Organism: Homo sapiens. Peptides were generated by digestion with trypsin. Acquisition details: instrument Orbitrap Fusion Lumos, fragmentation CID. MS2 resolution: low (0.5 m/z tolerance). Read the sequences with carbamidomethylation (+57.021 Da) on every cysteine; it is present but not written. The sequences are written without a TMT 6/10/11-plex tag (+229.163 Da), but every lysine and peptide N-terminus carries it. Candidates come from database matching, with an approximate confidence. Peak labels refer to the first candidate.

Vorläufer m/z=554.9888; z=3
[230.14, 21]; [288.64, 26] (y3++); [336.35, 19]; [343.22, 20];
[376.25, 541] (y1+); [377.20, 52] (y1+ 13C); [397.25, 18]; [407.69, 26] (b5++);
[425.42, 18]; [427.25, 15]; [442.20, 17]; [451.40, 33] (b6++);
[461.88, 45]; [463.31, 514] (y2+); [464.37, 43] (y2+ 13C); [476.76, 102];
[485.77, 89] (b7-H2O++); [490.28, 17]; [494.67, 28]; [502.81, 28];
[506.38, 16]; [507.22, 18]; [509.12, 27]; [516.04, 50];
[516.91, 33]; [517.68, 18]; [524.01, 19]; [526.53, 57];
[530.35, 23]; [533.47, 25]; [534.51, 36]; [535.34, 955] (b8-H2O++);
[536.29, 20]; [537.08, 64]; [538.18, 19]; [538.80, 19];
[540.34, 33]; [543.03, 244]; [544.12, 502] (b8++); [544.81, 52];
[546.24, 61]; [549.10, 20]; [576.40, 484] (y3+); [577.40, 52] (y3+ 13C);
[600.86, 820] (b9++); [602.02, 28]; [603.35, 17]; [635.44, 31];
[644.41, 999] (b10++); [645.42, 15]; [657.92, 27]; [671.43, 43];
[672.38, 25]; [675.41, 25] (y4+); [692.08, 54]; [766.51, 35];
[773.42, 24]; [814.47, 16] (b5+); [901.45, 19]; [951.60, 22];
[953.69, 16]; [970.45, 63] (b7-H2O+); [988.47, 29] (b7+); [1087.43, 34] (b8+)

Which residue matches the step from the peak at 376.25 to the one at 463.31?
Measured gap 87.06 versus residue mass 87.03: a match to serine (S).

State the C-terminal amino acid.
Lysine, K.

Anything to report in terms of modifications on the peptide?
No, none to report.

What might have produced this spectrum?
QPMDLSSVISK - 0.99